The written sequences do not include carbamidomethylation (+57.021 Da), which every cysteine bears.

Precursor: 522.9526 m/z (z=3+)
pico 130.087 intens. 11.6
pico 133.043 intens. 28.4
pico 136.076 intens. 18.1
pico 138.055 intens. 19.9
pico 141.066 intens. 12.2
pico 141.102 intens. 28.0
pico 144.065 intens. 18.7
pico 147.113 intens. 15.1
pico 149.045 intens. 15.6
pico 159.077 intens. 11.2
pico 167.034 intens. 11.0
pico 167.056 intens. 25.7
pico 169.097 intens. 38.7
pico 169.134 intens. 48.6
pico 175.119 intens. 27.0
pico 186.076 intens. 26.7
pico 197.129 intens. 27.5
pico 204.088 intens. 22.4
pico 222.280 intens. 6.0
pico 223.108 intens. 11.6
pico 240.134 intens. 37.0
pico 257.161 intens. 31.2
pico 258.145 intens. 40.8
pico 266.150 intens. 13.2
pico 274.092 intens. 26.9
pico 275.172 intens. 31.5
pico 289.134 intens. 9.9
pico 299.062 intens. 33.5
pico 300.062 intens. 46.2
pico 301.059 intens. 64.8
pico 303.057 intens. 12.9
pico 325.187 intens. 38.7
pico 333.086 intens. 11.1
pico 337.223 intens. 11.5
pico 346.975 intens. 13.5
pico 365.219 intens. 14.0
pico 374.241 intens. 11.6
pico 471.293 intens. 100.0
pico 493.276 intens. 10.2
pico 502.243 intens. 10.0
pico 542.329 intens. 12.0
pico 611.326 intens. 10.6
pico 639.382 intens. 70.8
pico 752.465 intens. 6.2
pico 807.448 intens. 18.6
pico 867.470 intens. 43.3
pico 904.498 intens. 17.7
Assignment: CKVNNQALPAPVQK [99%]
Bonds covered: 9 of 13; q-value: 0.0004; Measured neutral mass: 1565.836 Da; Order taken from the database: C1-K2, V3-N4, N5-A7
Fragment annotation:
| m/z | ion |
|---|---|
| 130.087 | y1-NH3 |
| 133.043 | a1 |
| 147.113 | y1 |
| 257.161 | y2-H2O |
| 258.145 | y2-NH3 |
| 266.150 | internal-PAP |
| 275.172 | y2 |
| 289.134 | b2 |
| 325.187 | internal-PVQ |
| 365.219 | internal-PAPV |
| 374.241 | y3 |
| 471.293 | y4 |
| 493.276 | internal-PAPVQ |
| 502.243 | b4 |
| 542.329 | y5 |
| 639.382 | y6 |
| 752.465 | y7 |

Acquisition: Biological source: Equus caballus. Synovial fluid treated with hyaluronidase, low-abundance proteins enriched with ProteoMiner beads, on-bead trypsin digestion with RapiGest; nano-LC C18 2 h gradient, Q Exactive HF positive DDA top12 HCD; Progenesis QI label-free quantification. Experimental condition: material: synovial fluid; health: osteoarthritis; extract: ProteoMiner low-abundance protein enrichment, on-bead tryptic digest. The digesting enzyme was trypsin.